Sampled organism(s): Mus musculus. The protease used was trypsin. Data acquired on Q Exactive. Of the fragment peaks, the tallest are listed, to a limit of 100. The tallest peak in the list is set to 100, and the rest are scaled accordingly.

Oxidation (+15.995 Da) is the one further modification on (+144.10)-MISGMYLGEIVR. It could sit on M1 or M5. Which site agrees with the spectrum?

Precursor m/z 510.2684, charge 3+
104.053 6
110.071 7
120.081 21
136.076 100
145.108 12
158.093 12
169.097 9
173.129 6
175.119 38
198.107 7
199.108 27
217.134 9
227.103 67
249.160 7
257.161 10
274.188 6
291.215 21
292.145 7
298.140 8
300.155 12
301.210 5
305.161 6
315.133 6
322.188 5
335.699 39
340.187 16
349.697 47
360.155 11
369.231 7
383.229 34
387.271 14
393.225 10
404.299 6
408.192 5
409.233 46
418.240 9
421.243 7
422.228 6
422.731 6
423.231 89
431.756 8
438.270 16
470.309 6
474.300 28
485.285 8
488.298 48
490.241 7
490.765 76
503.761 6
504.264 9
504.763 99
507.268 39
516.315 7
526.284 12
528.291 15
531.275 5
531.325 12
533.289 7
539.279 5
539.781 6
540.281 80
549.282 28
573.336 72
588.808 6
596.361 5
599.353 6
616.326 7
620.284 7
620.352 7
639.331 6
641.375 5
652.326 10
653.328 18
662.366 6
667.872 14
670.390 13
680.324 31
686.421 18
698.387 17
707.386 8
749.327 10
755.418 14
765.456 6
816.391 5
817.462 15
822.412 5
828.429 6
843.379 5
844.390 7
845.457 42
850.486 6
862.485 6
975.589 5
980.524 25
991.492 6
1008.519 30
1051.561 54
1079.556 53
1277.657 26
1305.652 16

Supporting ion data: y8(2+) at 490.765, b4 at 549.282 and y8 at 980.524. Fit: M1, not M5. The modification is assigned to M1: (+144.10)-M(+15.99)ISGMYLGEIVR.

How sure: confident
Fragment assignments: {"y1": 175.119, "y2": 274.188, "y3": 387.271, "y4": 516.315, "y5": 573.336, "y6": 686.421, "y8": 980.524, "y8(2+)": 490.765, "b1": 292.145, "b4": 549.282, "b5": 680.324, "b6": 843.379, "y1-NH3": 158.093, "y2-NH3": 257.161, "b4-CH4SO": 485.285, "b4-H2O": 531.275, "b5-CH4SO": 616.326, "a5": 652.326, "precursor-H2O(3+)": 504.264, "internal LGE": 300.155, "imm(M)": 104.053, "imm(Y)": 136.076, "cleaved tag": 145.108}